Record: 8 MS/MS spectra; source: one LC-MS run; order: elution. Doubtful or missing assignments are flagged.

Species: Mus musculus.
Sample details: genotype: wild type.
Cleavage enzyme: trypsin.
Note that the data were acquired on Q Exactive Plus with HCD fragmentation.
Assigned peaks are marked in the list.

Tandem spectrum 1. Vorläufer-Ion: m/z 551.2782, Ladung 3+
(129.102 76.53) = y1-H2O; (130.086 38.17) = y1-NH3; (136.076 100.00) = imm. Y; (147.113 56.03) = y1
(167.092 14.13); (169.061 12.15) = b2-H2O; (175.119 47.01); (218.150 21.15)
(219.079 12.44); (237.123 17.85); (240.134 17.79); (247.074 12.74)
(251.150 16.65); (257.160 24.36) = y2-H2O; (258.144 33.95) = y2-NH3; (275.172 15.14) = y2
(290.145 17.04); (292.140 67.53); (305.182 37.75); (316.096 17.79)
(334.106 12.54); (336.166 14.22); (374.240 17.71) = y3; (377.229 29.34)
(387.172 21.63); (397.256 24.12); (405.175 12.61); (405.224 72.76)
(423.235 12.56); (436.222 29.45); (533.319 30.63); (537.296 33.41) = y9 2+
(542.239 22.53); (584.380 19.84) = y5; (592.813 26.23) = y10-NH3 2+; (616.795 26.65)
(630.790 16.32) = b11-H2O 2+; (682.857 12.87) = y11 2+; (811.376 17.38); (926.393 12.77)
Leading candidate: EGTYQGHH[+57.0215]TPIVQK
Match confidence: very low
Could also be: EGTYQGH[+57.0215]HTPIVQK (very low)

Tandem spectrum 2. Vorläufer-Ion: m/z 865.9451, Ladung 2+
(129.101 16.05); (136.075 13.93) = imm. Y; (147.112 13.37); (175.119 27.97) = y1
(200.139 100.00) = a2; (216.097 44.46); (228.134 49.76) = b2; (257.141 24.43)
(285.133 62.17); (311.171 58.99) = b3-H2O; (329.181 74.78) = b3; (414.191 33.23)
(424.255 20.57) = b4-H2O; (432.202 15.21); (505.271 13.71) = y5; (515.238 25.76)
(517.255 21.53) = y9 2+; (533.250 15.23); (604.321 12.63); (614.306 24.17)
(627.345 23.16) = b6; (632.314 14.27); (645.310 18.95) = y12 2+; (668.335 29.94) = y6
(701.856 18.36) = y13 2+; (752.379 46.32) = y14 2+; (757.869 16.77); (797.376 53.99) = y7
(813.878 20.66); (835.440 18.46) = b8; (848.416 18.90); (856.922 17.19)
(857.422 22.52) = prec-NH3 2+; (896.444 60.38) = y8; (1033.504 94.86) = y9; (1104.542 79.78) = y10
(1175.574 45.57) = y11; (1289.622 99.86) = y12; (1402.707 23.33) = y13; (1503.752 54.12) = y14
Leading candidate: [+57.0215]-GITINAAHVEYSTAAR
Match confidence: moderate

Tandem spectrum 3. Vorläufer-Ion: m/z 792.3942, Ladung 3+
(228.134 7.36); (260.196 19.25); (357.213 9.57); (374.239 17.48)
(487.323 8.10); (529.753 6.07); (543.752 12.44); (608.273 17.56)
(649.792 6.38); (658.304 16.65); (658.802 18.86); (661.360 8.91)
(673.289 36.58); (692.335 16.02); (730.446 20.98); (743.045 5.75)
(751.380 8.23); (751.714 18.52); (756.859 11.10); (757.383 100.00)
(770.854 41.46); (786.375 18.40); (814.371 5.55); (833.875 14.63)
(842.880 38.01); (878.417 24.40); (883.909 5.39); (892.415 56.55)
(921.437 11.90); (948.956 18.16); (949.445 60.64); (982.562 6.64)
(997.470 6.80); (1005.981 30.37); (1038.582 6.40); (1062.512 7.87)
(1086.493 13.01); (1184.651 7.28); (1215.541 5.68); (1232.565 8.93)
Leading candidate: unknown

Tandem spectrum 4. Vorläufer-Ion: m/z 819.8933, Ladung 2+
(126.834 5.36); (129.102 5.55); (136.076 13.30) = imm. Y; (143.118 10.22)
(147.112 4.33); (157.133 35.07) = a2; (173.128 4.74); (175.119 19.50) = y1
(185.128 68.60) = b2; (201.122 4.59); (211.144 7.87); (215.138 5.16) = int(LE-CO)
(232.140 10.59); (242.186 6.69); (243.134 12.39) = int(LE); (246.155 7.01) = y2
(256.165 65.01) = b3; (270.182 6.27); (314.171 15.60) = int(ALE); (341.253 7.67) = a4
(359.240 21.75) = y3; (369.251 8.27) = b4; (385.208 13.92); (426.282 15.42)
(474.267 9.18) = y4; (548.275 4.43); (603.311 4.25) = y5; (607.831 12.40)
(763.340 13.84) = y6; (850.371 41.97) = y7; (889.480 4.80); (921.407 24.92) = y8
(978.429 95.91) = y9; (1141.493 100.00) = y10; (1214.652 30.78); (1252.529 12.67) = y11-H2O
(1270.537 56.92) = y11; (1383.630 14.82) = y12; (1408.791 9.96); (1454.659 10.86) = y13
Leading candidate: ALALEYGASC[+57.0215]EDIAR
Match confidence: very high
Mods: carbamidomethylation on C10
Error: +0.1 ppm
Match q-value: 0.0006
From protein: Dihydrolipoyl dehydrogenase, mitochondrial (Dld, O08749)

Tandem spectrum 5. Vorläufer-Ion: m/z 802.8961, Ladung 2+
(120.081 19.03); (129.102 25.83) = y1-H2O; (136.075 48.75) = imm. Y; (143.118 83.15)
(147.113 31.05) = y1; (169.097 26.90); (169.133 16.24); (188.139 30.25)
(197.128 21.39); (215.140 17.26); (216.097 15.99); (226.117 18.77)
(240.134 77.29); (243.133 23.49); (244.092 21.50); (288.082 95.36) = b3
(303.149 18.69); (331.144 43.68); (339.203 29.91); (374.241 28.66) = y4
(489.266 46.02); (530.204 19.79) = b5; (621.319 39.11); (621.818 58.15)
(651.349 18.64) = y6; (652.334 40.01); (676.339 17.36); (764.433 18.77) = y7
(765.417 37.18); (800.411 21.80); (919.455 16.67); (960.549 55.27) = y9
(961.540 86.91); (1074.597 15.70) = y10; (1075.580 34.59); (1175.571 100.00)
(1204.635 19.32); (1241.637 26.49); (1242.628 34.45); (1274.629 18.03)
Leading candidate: DGDLENPVLYNGAVK isolated at M+1
Match confidence: high
Mods: none

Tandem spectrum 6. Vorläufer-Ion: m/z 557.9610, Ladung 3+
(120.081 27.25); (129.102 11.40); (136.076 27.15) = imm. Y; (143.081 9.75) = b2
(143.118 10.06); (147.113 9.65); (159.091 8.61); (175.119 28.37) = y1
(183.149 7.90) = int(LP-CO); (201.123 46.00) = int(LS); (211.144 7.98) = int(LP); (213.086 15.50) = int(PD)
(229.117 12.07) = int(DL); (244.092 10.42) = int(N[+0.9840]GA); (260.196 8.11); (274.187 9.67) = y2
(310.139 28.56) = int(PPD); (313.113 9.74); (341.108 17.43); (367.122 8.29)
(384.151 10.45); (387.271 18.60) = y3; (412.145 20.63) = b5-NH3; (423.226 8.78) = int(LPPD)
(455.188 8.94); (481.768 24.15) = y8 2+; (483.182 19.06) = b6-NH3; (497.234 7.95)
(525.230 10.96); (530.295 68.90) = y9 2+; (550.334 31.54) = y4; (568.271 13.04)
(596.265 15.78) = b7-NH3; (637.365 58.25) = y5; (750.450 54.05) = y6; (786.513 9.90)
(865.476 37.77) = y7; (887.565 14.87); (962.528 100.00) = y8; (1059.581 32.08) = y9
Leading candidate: AANN[+0.9840]GALPPDLSYIVR
Match confidence: low
Could also be: AAN[+0.9840]NGALPPDLSYIVR (very low)
From protein: Cytochrome c1, heme protein, mitochondrial (Cyc1, Q9D0M3)

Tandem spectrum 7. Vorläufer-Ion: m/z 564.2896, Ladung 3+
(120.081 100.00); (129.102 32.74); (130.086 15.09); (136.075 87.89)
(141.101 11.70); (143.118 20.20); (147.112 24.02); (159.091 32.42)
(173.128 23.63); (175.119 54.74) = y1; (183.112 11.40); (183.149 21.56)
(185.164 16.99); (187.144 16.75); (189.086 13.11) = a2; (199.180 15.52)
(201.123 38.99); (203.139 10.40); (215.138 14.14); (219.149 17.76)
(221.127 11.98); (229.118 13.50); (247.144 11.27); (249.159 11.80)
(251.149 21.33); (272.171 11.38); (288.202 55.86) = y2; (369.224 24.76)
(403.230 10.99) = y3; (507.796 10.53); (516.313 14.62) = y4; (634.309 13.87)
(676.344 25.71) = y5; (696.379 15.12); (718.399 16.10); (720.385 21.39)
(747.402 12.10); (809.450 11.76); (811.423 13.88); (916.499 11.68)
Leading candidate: N[+0.9840]TTLVEGANLC[+57.0215]LDLR isolated at M+1
Match confidence: low
Could also be: NTTLVEGAN[+0.9840]LC[+57.0215]LDLR isolated at M+1 (very low)

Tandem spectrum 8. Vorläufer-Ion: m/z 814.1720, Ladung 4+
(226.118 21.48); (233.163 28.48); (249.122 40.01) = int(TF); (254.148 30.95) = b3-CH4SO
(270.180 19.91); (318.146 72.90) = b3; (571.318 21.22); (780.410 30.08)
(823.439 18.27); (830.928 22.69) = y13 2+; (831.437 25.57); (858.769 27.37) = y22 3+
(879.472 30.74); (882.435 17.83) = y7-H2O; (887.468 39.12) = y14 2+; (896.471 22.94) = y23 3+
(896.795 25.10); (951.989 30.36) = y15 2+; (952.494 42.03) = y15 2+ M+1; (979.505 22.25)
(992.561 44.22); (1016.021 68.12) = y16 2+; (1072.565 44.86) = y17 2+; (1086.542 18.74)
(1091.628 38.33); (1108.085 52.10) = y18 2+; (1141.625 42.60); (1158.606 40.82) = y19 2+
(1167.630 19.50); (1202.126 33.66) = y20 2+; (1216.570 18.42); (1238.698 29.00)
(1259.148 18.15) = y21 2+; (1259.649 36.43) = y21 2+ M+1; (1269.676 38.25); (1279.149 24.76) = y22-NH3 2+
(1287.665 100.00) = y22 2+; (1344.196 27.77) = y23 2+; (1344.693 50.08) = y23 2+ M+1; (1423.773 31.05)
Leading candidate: M[+15.9949]AVTFIGNSTAIQELFKRISEQFTAMFR isolated at M+1
Match confidence: high
Mods: oxidation on M1
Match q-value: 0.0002
From protein: Tubulin beta-5 chain (Tubb5, P99024)